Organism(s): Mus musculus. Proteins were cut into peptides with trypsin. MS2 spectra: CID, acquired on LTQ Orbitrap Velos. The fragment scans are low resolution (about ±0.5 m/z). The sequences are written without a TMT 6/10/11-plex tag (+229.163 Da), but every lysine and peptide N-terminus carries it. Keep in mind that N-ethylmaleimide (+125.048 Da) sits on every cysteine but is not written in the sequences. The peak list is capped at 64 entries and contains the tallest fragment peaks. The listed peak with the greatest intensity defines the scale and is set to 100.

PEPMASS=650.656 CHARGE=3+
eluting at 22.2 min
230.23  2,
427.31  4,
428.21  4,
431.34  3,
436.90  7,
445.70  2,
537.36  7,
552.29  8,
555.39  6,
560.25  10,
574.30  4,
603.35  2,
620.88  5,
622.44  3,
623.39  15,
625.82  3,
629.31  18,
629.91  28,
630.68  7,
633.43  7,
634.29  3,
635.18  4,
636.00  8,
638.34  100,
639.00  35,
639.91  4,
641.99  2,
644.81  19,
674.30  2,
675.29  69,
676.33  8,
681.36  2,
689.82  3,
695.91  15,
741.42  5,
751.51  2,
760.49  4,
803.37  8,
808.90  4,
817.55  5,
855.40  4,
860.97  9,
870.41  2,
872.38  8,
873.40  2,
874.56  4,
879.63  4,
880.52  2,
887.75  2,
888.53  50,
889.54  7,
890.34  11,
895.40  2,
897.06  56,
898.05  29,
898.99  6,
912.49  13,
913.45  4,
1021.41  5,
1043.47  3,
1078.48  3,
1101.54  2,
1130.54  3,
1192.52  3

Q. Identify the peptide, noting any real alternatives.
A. SNEDQSMGNWQIRR (99%)

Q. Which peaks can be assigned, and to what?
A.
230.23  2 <?>,
427.31  4 <?>,
428.21  4 <?>,
431.34  3 <b(2)>,
436.90  7 <?>,
445.70  2 <?>,
537.36  7 <?>,
552.29  8 <?>,
555.39  6 <?>,
560.25  10 <b(3)>,
574.30  4 <y(9)(2+)>,
603.35  2 <?>,
620.88  5 <?>,
622.44  3 <?>,
623.39  15 <?>,
625.82  3 <?>,
629.31  18 <y(10)-H2O(2+)>,
629.91  28 <?>,
630.68  7 <?>,
633.43  7 <?>,
634.29  3 <?>,
635.18  4 <?>,
636.00  8 <?>,
638.34  100 <y(10)(2+)>,
639.00  35 <?>,
639.91  4 <?>,
641.99  2 <?>,
644.81  19 <prec-H2O(3+)>,
674.30  2 <?>,
675.29  69 <b(4)>,
676.33  8 <b(4) 13C>,
681.36  2 <?>,
689.82  3 <b(10)(2+)>,
695.91  15 <y(11)(2+)>,
741.42  5 <y(5)-NH3>,
751.51  2 <?>,
760.49  4 <y(12)(2+)>,
803.37  8 <b(5)>,
808.90  4 <?>,
817.55  5 <y(13)(2+)>,
855.40  4 <y(6)-NH3>,
860.97  9 <?>,
870.41  2 <?>,
872.38  8 <?>,
873.40  2 <?>,
874.56  4 <?>,
879.63  4 <?>,
880.52  2 <?>,
887.75  2 <?>,
888.53  50 <b(13)(2+)>,
889.54  7 <?>,
890.34  11 <b(6)>,
895.40  2 <?>,
897.06  56 <?>,
898.05  29 <?>,
898.99  6 <?>,
912.49  13 <y(7)-NH3>,
913.45  4 <y(7)-NH3 13C>,
1021.41  5 <b(7)>,
1043.47  3 <y(8)-NH3>,
1078.48  3 <b(8)>,
1101.54  2 <?>,
1130.54  3 <y(9)-NH3>,
1192.52  3 <b(9)>

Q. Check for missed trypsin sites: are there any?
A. n = 1; after R13.

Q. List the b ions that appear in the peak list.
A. b2, b3, b4, b5, b6, b7, b8, b9, b10 and b13.

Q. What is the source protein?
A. Prelamin-A/C (Lmna, P48678), residues 458 to 471.

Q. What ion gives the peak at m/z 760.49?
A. The peak at m/z 760.49 belongs to y(12)(2+), i.e. the last 12 residues (EDQSMGNWQIRR), charge 2+.